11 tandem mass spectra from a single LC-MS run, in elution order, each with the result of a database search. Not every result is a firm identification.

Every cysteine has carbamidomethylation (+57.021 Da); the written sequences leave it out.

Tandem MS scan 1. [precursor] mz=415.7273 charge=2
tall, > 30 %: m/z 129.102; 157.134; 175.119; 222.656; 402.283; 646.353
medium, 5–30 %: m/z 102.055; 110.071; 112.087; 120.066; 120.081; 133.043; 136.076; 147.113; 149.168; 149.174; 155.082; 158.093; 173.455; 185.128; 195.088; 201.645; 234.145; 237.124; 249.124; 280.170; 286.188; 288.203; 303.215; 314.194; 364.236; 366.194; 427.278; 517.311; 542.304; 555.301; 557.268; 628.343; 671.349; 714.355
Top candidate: VGDDLRR (favoured, 80%)
Peak labels: {"y1": 175.12, "y4++": 280.17, "y6++": 366.19, "y1-NH3": 158.09, "y2-NH3": 314.19, "y3-NH3": 427.28, "y4-NH3": 542.30, "y6-NH3": 714.36, "a2": 129.10, "immonium R-NH3": 112.09}

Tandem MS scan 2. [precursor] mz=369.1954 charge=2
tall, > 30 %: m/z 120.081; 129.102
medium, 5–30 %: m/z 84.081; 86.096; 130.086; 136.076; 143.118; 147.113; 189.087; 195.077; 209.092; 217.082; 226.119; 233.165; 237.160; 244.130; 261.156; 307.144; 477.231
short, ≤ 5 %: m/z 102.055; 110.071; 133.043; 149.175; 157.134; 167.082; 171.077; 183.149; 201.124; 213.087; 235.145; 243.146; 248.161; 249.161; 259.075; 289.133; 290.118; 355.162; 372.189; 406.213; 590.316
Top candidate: unknown

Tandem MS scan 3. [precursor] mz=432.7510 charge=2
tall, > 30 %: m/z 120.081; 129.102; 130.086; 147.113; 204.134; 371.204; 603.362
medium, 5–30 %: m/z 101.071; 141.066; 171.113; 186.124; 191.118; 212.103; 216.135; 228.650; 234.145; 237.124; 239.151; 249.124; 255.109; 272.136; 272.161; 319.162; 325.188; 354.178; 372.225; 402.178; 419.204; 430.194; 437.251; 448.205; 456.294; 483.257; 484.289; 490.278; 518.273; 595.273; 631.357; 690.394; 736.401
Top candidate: VRDLFSK (favoured, 70%); DRFVLSK (outside chance, 15%)
Peak labels under the best match: {"y1": 147.11, "y2": 234.15, "b3": 371.20, "b4": 484.29, "b5": 631.36, "y1-H2O": 129.10, "y1-NH3": 130.09, "y2-H2O": 216.14, "b2-NH3": 239.15, "b3-NH3": 354.18, "a4": 456.29, "a5": 603.36, "internal-RD": 272.14, "immonium F": 120.08}

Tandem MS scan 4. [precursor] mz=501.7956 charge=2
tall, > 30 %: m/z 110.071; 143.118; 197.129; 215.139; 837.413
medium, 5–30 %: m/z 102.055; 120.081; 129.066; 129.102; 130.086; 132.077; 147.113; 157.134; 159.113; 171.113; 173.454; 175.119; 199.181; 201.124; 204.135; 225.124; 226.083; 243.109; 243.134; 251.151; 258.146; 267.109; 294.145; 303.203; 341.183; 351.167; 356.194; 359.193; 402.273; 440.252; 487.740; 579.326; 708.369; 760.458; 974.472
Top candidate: EISGLTVVGK (probable, 95%)
Elemental formula: C44H79N11O15
Precursor error: +0.9 ppm
Protein: DNA 3'-5' helicase (pcrA, D5RAK1)
Residues: 444-453
Peak labels: {"y1": 147.11, "y2": 204.14, "y3": 303.20, "y4": 402.27, "y8": 760.46, "b2": 243.13, "y1-H2O": 129.10, "y1-NH3": 130.09, "b2-H2O": 225.12, "a1": 102.06, "a2": 215.14, "internal-ISG": 258.15, "internal-SGLT": 359.19}
Another precursor seems to contribute: GINQLHEEGFTVR (3+), giving b2 171.11, y1 175.12, y5 579.33, y6 708.37, y7 837.41, y8 974.47

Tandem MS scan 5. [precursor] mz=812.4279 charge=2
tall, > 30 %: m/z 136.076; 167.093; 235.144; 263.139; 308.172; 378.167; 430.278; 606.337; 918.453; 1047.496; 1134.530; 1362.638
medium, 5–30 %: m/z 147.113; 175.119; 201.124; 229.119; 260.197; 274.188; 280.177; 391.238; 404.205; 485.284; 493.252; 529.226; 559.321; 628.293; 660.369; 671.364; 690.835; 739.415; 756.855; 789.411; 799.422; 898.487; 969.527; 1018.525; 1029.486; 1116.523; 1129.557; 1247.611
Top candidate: no confident match
Some peaks fit a peptide that may have been co-isolated: YVDLSEEETEGVVR (2+), giving y1 175.12, b2 263.14, y2 274.19, b3 378.17, y4 430.28, y5 559.32, y6 660.37, y7 789.41, y8 918.45, y9 1047.50, y10 1134.53, y11 1247.61, y12 1362.64

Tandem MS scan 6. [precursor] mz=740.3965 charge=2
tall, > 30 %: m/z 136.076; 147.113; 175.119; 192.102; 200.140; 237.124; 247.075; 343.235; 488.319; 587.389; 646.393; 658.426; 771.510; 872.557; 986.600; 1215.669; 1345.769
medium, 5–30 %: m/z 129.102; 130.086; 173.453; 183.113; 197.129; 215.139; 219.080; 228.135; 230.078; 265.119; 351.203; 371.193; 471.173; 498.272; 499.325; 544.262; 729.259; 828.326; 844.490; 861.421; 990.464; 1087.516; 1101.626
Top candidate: YTNDNTLAVTVIR (uncertain, 45%); YTNDNTLAVTLVR (uncertain, 40%)
Peak labels under the best match: {"y1": 175.12, "y4": 488.32, "y5": 587.39, "y6": 658.43, "y7": 771.51, "y8": 872.56, "y9": 986.60, "y10": 1101.63, "y11": 1215.67, "b2": 265.12, "a2": 237.12, "internal-TL-H2O": 197.13, "internal-TL": 215.14, "internal-ND": 230.08, "immonium Y": 136.08}

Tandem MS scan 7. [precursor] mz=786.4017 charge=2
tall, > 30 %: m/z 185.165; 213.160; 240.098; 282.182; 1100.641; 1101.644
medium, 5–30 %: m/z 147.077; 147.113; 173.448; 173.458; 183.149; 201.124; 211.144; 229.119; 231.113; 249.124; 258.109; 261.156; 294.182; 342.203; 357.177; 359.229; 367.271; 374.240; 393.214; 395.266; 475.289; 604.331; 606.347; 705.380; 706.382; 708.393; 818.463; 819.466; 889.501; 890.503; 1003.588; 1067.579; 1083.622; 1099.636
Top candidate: EFEVSSVENYLKK (uncertain, 40%); IDIFLTSGYYHNK at M+1 (outside chance, 5%)
Peak labels under the best match: {"y1": 147.11, "y9": 1067.58, "a2": 249.12}

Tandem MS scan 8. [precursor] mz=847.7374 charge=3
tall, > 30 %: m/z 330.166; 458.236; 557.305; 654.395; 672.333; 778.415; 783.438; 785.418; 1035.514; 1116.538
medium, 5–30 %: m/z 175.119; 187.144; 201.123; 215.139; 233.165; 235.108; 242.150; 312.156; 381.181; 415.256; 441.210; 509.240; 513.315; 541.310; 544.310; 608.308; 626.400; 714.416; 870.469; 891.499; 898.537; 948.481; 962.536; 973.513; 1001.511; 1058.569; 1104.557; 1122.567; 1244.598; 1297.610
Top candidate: no reliable match
Some peaks fit a peptide that may have been co-isolated: ITDLQCALGIVQM[Oxidation]SK (2+), giving b2 215.14, b3 330.17, y3 381.18, y4 509.24, y5 608.31, y7 778.42, y8 891.50, y9 962.54, y10 1122.57

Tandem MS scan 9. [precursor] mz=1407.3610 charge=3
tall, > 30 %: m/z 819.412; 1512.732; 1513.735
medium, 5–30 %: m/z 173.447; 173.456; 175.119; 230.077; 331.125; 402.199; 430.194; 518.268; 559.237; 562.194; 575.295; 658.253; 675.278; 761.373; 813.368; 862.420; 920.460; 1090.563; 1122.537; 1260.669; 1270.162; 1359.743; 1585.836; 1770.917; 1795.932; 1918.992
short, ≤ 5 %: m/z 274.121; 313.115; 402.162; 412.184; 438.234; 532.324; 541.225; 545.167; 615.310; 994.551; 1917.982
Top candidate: no confident match

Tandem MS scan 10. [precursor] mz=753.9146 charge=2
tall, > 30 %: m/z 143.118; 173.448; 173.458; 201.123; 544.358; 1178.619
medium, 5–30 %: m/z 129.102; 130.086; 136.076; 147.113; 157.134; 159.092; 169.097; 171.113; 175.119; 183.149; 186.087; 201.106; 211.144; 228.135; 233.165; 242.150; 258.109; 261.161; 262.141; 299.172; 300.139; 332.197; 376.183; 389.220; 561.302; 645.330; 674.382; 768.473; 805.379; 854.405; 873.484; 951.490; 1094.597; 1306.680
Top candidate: no peptide assigned

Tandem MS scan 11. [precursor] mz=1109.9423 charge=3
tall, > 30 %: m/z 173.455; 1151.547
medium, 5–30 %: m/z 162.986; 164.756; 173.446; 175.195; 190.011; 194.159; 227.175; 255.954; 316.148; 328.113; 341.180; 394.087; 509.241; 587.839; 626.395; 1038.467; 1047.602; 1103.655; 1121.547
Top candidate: none found

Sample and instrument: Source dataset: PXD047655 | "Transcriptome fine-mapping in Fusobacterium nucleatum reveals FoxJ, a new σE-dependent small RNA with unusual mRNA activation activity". The origin of the sample is Fusobacterium nucleatum subsp. nucleatum ATCC 23726. Conditions of this sample: strain: ATCC 23726; material: cells; genome: NZ_CP028109.1. For digestion, trypsin was used. For these measurements the instrument was Orbitrap Fusion and fragmentation was done by HCD.